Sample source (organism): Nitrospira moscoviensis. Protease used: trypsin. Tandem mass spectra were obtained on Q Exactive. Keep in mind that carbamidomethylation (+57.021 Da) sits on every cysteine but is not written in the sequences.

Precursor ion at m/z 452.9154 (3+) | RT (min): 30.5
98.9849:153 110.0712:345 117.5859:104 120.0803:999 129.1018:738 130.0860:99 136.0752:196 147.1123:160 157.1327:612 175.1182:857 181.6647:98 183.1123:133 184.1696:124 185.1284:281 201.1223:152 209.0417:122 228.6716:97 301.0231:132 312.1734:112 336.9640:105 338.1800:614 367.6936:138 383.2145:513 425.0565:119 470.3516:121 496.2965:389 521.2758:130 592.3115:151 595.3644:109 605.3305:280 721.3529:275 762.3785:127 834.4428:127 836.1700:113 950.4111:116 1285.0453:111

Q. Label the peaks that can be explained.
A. 175.1182 y1 | 312.1734 y2 | 383.2145 y3 | 496.2965 y4 | 595.3644 y5 | 605.3305 y10++ | 762.3785 b6 | 157.1327 IA-CO internal | 185.1284 IA internal | 110.0712 H immonium | 120.0803 F immonium

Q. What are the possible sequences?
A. FTDRELVIAHR (confidence 99%)

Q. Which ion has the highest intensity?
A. What appears at m/z 120.0803 is F immonium, namely the immonium ion of phenylalanine.

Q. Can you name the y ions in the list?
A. y1, y2, y3, y4, y5 and y10.

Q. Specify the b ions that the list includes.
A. b6.